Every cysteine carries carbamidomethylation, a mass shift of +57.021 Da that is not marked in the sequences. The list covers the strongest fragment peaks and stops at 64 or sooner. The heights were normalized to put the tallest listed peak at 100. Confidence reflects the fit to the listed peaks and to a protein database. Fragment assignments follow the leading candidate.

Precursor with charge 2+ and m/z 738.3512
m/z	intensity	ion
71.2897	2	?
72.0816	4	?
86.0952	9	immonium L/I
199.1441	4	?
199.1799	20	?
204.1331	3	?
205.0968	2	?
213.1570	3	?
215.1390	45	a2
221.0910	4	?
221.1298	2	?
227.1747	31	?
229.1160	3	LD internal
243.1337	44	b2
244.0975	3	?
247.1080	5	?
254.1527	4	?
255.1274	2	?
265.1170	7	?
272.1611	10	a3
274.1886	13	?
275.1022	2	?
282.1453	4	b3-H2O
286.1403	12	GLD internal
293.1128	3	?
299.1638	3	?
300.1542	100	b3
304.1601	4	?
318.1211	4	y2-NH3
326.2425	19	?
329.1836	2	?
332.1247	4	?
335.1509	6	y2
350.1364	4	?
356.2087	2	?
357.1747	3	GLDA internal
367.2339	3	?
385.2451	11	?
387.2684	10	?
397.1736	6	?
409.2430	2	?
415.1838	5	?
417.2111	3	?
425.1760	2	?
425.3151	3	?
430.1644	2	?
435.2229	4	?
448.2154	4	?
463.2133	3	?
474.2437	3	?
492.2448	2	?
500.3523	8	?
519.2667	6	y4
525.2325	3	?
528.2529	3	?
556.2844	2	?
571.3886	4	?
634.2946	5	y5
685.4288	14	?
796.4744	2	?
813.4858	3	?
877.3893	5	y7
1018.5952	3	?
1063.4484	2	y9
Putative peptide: LEGLDAGWDALCR
P(correct): 99%
Chemical formula: C63H98N18O21S | Monoisotopic mass: 1474.6875 Da | Precursor mass error: +0.3 ppm | Cleavages seen: 7 of 12 | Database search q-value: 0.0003 | Protein match: Spectrin beta chain (SPTB, A0ABI8ABE0) | Residues: 1143-1155 | Taxon: Felis catus | Precursor neutral mass: 1474.688 Da | Order not fixed by the main ion series: L1-E2, D5-A6, G7-W8, A10-L11, C12-R13

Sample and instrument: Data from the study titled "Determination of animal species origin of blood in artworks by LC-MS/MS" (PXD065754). Conditions of this sample: extract: tryptic peptide digest. The proteins had been digested by trypsin. For these measurements the instrument was timsTOF HT.